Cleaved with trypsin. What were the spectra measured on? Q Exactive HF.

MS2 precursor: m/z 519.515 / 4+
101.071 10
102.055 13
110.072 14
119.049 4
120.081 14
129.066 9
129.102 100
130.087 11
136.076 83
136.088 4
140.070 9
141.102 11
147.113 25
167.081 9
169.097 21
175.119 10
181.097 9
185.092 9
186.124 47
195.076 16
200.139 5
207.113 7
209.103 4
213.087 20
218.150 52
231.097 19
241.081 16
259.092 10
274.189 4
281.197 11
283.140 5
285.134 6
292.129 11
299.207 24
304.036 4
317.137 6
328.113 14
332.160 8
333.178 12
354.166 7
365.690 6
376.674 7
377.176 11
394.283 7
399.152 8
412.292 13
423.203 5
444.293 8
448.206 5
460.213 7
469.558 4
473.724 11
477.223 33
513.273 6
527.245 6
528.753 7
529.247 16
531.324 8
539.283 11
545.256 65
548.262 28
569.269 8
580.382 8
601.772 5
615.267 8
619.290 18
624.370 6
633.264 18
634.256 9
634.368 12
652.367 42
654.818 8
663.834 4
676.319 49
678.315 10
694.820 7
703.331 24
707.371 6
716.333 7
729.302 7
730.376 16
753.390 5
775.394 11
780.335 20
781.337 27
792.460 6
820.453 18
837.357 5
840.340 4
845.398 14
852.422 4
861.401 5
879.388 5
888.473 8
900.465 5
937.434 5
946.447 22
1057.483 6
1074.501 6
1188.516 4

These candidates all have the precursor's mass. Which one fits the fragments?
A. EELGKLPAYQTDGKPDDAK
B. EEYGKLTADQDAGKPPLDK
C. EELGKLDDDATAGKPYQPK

A: EELGKLPAYQTDGKPDDAK. b and y ions that find a matching peak: 17 for A, 2 for B and 4 for C.

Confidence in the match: very strong, 99%
Ions assigned: 101.071 (Imm-Q); 102.055 (a1+); 129.102 (y1-H2O+); 130.087 (y1-NH3+); 136.076 (Imm-Y); 141.102 (internal PA-CO); 147.113 (y1+); 169.097 (internal PA); 185.092 (internal PD-CO); 186.124 (internal GK); 200.139 (y2-H2O+); 213.087 (internal PD); 218.150 (y2+); 231.097 (a2+); 241.081 (b2-H2O+); 259.092 (b2+); 292.129 (internal YQ); 299.207 (internal LGK); 328.113 (internal PDD); 332.160 (internal PAY); 333.178 (y3+); 354.166 (b3-H2O+); 365.690 (y7++); 399.152 (internal PDDA); 412.292 (internal LGKL); 423.203 (y8++); 448.206 (y4+); 473.724 (y9++); 527.245 (y5-H2O+); 528.753 (y10-H2O++); 529.247 (y10-NH3++); 539.283 (b5-H2O+); 545.256 (y5+); 619.290 (y11++); 652.367 (b6-H2O+); 654.818 (y12++); 694.820 (y13-NH3++); 703.331 (y13++); 730.376 (y7+); 820.453 (b8-H2O+); 845.398 (y8+); 852.422 (y16++); 900.465 (y17-NH3++); 946.447 (y9+); 1057.483 (y10-NH3+); 1074.501 (y10+)
Likely co-fragmented peptide: VM(ox)RDDFVGAAGMNR (3+), giving 175.119 (y1+); 477.223 (y4+); 548.262 (y5+); 633.264 (b5+); 676.319 (y7+); 780.335 (b6+)